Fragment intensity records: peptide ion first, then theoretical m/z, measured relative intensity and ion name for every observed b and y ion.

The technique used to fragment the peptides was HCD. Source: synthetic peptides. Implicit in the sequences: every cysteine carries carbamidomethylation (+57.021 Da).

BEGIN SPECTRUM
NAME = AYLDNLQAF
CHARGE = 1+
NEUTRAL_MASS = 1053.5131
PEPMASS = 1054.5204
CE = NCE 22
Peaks
166.0863|20 "y1"
235.1077|30 "b2"
348.1918|30 "b3"
365.1819|160 "y3"
463.2187|60 "b4"
478.2660|90 "y4"
577.2617|300 "b5"
592.3090|80 "y5"
690.3457|999 "b6"
818.4043|769 "b7"
820.4199|170 "y7"
889.4414|969 "b8"
END SPECTRUM

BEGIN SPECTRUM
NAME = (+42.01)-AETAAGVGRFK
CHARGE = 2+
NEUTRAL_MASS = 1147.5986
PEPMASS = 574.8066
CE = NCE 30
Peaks
147.1128|50 "y1"
243.0975|390 "b2"
294.1812|70 "y2"
332.2005|40 "y6^2+"
344.1452|480 "b3"
367.7190|160 "y7^2+"
403.2376|210 "y8^2+"
415.1823|470 "b4"
450.2823|30 "y3"
453.7614|430 "y9^2+"
486.2195|170 "b5"
507.3038|450 "y4"
518.2827|250 "y10^2+"
543.2409|130 "b6"
606.3722|180 "y5"
642.3093|10 "b7"
663.3937|999 "y6"
734.4308|989 "y7"
805.4679|440 "y8"
855.4319|40 "b9"
906.5156|200 "y9"
1002.5003|20 "b10"
1035.5582|20 "y10"
END SPECTRUM

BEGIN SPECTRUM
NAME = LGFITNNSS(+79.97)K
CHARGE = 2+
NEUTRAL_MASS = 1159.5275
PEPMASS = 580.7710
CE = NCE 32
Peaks
147.1128|120 "y1"
171.1128|240 "b2"
318.1812|699 "b3"
401.1432|50 "y3"
422.1840|30 "y7^2+"
431.2653|20 "b4"
515.1861|60 "y4"
629.2291|170 "y5"
730.2767|999 "y6"
843.3608|420 "y7"
990.4292|130 "y8"
1047.4507|310 "y9"
END SPECTRUM